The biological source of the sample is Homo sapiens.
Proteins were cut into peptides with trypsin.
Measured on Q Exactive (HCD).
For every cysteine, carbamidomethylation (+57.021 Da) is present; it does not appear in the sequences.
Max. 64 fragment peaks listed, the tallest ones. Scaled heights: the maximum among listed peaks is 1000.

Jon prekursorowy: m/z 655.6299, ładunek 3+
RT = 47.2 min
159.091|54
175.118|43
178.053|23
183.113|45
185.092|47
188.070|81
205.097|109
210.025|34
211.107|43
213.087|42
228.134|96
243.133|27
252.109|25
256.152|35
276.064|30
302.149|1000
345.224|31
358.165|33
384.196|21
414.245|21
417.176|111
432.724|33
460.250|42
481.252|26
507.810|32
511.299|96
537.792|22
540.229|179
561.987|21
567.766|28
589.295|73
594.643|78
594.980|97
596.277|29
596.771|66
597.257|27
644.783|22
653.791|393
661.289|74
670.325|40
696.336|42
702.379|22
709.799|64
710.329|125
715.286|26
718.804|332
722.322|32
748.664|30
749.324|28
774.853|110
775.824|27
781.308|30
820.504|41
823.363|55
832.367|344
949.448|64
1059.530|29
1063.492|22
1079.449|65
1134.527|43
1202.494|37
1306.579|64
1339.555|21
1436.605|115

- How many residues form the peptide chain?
  The peptide has 18 residues.

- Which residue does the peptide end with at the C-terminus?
  That is tryptophan (W).

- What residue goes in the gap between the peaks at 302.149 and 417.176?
  The residue matching the gap of 115.027 is aspartate (D), residue mass 115.027.

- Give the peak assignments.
  y1 +W: 205.097
y2 +P: 302.149
y3 +D: 417.176
b2 +LN: 228.134
b8: 949.448
b10 +GG: 1063.492
b11 +A: 1134.527
b11^2+: 567.766
b12^2+ +G: 596.277
b13 +D: 1306.579
b13^2+: 653.791
b14^2+ +L: 710.329
b15^2+ +E: 774.853
b16^2+ +D: 832.367
b2-NH3: 211.107
b13-H2O^2+: 644.783
b16-H2O^2+: 823.363
internal DP-CO: 185.092
internal DP: 213.087
internal LE: 243.133
internal PHRESD: 722.322
Imm-W: 159.091

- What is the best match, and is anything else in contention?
  LNPHRESDGGAGDLEDPW
Conf.: firm

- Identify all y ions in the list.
  y1, y2 and y3.